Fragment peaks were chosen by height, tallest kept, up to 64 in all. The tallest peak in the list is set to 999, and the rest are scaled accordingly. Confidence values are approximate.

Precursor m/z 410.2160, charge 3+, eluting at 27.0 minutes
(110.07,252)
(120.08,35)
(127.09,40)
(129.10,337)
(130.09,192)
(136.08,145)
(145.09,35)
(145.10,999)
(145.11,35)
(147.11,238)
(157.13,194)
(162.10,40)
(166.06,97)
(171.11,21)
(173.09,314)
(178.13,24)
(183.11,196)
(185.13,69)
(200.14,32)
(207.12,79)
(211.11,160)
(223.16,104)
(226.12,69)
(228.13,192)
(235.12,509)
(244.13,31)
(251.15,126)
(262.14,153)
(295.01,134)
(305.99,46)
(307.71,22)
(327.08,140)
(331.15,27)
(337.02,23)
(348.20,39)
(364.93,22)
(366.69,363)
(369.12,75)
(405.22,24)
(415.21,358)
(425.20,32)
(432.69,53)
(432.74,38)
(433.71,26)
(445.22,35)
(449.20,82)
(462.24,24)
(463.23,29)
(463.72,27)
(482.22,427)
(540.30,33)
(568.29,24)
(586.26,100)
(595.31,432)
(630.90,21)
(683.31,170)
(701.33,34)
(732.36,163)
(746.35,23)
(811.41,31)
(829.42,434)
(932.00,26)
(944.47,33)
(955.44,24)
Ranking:
1. TALNPHIGYDK, 0.99
Molecular formula: C55H85N15O17
Calculated monoisotopic mass: 1227.6248 Da
Error: +1.1 ppm
Intensity explained: 80%
Species: Homo sapiens
Observed mass: 1227.626 Da
Order not fixed by the main ion series: T1-A2, L3-N4
Marked peaks:
(110.07,252) imm. H
(120.08,35) none
(127.09,40) none
(129.10,337) y1-H2O
(130.09,192) y1-NH3
(136.08,145) imm. Y
(145.09,35) none
(145.10,999) a2
(145.11,35) none
(147.11,238) y1
(157.13,194) int. AL-CO
(162.10,40) none
(166.06,97) none
(171.11,21) int. IG
(173.09,314) b2
(178.13,24) none
(183.11,196) none
(185.13,69) int. AL
(200.14,32) int. LN-CO
(207.12,79) int. PH-CO
(211.11,160) none
(223.16,104) int. HI-CO
(226.12,69) none
(228.13,192) int. LN
(235.12,509) int. PH
(244.13,31) y2-H2O
(251.15,126) int. HI
(262.14,153) y2
(295.01,134) none
(305.99,46) none
(307.71,22) none
(327.08,140) none
(331.15,27) none
(337.02,23) none
(348.20,39) int. PHI
(364.93,22) none
(366.69,363) y6 2+
(369.12,75) none
(405.22,24) none
(415.21,358) y7 2+
(425.20,32) y3
(432.69,53) none
(432.74,38) none
(433.71,26) none
(445.22,35) none
(449.20,82) int. IGYD
(462.24,24) int. LNPH
(463.23,29) y8-H2O 2+
(463.72,27) y8-NH3 2+
(482.22,427) y4
(540.30,33) none
(568.29,24) int. PHIGY
(586.26,100) none
(595.31,432) y5
(630.90,21) none
(683.31,170) int. PHIGYD
(701.33,34) none
(732.36,163) y6
(746.35,23) none
(811.41,31) y7-H2O
(829.42,434) y7
(932.00,26) none
(944.47,33) none
(955.44,24) none

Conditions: Species sampled: Homo sapiens. Ion dissociation was performed by HCD.